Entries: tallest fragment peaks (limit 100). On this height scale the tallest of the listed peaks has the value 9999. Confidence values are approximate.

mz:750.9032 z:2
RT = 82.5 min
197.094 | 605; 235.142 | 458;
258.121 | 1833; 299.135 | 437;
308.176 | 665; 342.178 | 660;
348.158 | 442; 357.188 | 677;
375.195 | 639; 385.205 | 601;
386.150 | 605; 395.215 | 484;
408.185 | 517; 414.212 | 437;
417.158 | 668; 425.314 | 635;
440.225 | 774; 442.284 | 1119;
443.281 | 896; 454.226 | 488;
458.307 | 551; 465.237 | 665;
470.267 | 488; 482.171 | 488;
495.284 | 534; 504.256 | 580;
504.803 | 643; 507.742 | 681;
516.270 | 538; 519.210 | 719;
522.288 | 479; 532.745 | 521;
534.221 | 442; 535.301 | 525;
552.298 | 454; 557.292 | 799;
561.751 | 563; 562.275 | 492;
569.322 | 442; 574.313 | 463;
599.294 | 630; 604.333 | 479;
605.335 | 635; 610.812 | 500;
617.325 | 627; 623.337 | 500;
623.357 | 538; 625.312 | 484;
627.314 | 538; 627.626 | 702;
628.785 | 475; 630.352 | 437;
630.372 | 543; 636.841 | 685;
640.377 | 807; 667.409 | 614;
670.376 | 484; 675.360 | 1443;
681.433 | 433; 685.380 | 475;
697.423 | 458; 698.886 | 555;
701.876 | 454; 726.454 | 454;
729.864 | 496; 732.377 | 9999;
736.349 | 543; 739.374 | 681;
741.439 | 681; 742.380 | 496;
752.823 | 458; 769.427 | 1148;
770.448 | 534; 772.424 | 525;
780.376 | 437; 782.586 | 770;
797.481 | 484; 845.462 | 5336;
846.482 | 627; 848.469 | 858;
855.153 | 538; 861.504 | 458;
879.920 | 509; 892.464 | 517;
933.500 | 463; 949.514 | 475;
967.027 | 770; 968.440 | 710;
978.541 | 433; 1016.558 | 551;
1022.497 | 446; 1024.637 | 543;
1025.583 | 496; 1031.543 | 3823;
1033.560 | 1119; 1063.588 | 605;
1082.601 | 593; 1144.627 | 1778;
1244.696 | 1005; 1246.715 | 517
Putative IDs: {"WAVLWLGAC(+57.02)GVLR": "99%"}
Chemical formula: C71H109N19O15S
Mass error: -10.2 ppm
Source protein: Antigen peptide transporter 1 (TAP1, Q03518)
Location: 65-77
Taxon: Homo sapiens
Neutral mass: 1499.792 Da
Ion assignments: 258.121 [b2] | 357.188 [b3] | 470.267 [b4] | 516.270 [y9²⁺] | 604.333 [y5] | 675.360 [y6] | 732.377 [y7] | 741.439 [a6] | 742.380 [prec-NH3²⁺] | 769.427 [b6] | 845.462 [y8] | 1031.543 [y9] | 1144.627 [y10]

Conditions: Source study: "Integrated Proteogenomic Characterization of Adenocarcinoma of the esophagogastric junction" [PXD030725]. The sample comes from Homo sapiens. Experimental condition: material: esophagogastric junction tissue. Proteolytic enzyme: trypsin. Instrument = autoflex.